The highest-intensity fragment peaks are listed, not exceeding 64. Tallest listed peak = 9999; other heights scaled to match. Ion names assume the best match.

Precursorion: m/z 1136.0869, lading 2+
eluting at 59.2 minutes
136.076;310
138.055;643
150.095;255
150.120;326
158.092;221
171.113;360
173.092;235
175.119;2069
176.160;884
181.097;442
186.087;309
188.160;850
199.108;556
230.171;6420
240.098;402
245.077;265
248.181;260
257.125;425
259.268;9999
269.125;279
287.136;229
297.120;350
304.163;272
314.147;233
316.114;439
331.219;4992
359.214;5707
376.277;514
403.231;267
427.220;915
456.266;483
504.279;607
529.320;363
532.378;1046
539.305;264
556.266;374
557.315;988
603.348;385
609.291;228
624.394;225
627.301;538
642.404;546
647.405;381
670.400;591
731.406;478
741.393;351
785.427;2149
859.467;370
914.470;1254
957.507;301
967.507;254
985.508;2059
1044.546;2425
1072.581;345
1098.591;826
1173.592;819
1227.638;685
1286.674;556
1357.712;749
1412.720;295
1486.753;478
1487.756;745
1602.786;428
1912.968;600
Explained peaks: y1-NH3 158.09, internal PT-CO 171.11, y1 175.12, internal PT-H2O 181.10, internal GQ 186.09, internal PT 199.11, cleaved tag 230.17, internal DE 245.08, internal QQ 257.13, y2-NH3 287.14, y2 304.16, internal GQQ 314.15, internal DEA 316.11, a1 331.22, b1 359.21, y3 403.23, internal PTLD 427.22, b2 456.27, y4 504.28, a3 529.32, b3-H2O 539.31, internal PTLDE 556.27, b3 557.32, y5 603.35, internal PTLDEA 627.30, a4 642.40, b4 670.40, y6 731.41, b5 785.43, y7 859.47, b6 914.47, a7 957.51, b7 985.51, y9 1044.55, b8 1098.59, y10 1173.59, b9 1227.64, y11 1286.67, y12 1357.71, b11 1412.72, y13 1486.75, y13 M+1 1487.76, y17 1912.97
Ranked matches:
  [+229.1629]-EPTLDEALEGQQQVTVER (0.99)
PTMs: a TMT 6/10/11-plex tag on the N-terminus
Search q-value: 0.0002
Species: Bacillus subtilis
Measured neutral mass: 2270.159 Da
Order not fixed by the main ion series: G10-Q11

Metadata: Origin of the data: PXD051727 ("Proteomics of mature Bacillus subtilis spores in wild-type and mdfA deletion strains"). Sample source (organism): Bacillus subtilis PY79. For digestion, trypsin was used. The instrument in this experiment was Orbitrap Fusion.